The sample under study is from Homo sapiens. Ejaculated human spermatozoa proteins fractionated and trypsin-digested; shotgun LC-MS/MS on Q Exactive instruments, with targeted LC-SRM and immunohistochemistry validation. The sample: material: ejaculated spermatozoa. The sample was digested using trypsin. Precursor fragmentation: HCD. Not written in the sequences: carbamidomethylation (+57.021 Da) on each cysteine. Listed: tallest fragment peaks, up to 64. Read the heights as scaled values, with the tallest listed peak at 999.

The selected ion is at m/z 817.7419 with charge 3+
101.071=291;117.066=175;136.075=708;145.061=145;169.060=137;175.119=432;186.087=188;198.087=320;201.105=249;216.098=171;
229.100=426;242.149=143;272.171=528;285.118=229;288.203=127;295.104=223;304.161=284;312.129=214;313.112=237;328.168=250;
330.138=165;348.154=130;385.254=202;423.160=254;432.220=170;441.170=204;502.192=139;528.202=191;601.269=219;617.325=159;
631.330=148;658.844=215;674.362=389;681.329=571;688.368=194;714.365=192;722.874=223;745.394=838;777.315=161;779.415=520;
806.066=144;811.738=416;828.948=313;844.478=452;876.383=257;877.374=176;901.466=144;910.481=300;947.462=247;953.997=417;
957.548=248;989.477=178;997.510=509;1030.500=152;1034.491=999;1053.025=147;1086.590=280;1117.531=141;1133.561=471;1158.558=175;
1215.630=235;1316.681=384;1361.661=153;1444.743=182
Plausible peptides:
* QGGSQSSYVLQTEELVANKQQ[Deamidated]R, 85%
* QGGSQSSYVLQTEELVANKQ[Deamidated]QR, 10%
Modified residues: deamidation on Q21 | Calculated monoisotopic mass: 2450.2037 Da | Error: +0.1 ppm | Matched intensity: 64% | Cleavages seen: 17 of 21 | From protein: Semenogelin-1 (SEMG1, P04279) | Residues: 187-208 | Taxon: Homo sapiens | Observed mass: 2450.204 Da | Stretches of unproven order: Q1-G2, G3-S4, L15-V16, N18-K19
Labelled peaks, taking the likeliest candidate: {"y1 +R": 175.12, "y2 +Q[Deamidated]": 304.16, "y3 +Q": 432.22, "y5 +NK": 674.36, "y6 +A": 745.39, "y8 +LV": 957.55, "y9 +E": 1086.59, "y10 +E": 1215.63, "y11 +T": 1316.68, "y11^2": 658.84, "y12 +Q": 1444.74, "y12^2": 722.87, "y13^2 +L": 779.42, "y14^2 +V": 828.95, "y15^2 +Y": 910.48, "y16^2 +S": 954.00, "y17^2 +S": 997.51, "y20^2 +GSQ": 1133.56, "b2 +QG": 186.09, "b4 +GS": 330.14, "y12-NH3^2": 714.37, "y18-NH3^2": 1053.03, "b2-NH3": 169.06, "b4-H2O": 312.13, "b4-NH3": 313.11, "b5-NH3": 441.17, "b6-NH3": 528.20, "b8-H2O": 777.32, "b9-H2O": 876.38, "b9-NH3": 877.37, "b10-H2O": 989.48, "b11-H2O": 1117.53, "a1": 101.07, "precursor-H2O^3": 811.74, "internal GS-CO": 117.07, "internal GS": 145.06, "internal SQ-H2O": 198.09, "internal SQ": 216.10, "internal LQ": 242.15, "imm Y": 136.08}